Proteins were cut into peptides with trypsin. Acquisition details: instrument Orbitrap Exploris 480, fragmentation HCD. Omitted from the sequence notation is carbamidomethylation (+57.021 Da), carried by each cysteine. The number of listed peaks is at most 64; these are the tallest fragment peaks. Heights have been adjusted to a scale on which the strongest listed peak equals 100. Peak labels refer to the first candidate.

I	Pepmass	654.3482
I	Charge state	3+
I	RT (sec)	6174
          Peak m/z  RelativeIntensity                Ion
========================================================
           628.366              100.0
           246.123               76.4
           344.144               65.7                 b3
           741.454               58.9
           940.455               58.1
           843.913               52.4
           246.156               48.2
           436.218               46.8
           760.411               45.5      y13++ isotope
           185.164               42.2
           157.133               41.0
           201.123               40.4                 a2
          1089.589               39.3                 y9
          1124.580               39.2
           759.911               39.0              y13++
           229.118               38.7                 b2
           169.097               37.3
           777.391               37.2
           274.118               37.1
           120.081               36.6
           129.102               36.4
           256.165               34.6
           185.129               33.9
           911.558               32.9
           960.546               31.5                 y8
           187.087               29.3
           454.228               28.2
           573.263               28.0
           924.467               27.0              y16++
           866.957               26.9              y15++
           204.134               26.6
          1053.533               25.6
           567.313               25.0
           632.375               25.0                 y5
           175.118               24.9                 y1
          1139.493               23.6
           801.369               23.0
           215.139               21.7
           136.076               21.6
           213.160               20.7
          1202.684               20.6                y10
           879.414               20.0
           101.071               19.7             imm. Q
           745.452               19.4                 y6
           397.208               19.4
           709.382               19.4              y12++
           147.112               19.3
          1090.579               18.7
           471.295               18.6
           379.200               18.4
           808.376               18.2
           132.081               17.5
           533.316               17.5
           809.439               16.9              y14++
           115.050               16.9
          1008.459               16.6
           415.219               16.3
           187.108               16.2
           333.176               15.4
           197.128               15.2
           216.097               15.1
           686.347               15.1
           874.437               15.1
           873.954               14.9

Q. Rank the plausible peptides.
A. LDDVTSQLESQIESLKR
ID confidence: secure
Another precursor seems to contribute: AIALYCELISR (2+), giving 185.13 -> b2, 256.17 -> b3, 777.39 -> y6, 940.46 -> y7, 1053.53 -> y8, 1124.58 -> y9